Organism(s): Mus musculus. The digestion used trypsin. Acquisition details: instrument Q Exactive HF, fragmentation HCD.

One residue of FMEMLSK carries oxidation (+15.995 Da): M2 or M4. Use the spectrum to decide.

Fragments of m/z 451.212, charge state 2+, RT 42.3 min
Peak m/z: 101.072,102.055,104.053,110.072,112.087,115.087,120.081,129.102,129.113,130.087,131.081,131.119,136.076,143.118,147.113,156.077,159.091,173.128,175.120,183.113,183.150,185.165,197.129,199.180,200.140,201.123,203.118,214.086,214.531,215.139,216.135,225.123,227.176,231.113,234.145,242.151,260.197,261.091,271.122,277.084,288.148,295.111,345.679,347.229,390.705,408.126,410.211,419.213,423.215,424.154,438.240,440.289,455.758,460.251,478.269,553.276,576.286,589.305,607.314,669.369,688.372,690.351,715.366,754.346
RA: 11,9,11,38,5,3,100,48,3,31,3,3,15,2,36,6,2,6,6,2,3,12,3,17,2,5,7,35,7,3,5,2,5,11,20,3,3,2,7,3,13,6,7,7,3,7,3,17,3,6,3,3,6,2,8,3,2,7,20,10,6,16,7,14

A fit to b2 at 295.111, y4 at 478.269 and y5 at 607.314 is obtained with M2 and not with M4. site: M2 | peptide: FM[+15.9949]EMLSK.

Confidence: almost certain
Identified fragments: 102.055 (imm. E); 104.053 (imm. M); 120.081 (imm. F); 129.102 (y1-H2O); 130.087 (y1-NH3); 147.113 (y1); 173.128 (internal LS-CO); 183.113 (internal LS-H2O); 201.123 (internal LS); 216.135 (y2-H2O); 231.113 (b2-CH4SO); 234.145 (y2); 261.091 (internal EM); 277.084 (internal M[+15.9949]E); 295.111 (b2); 347.229 (y3); 408.126 (internal M[+15.9949]EM); 419.213 (precursor-CH4SO(2+)); 424.154 (b3); 478.269 (y4); 589.305 (y5-H2O); 607.314 (y5); 690.351 (y6-CH4SO); 754.346 (y6)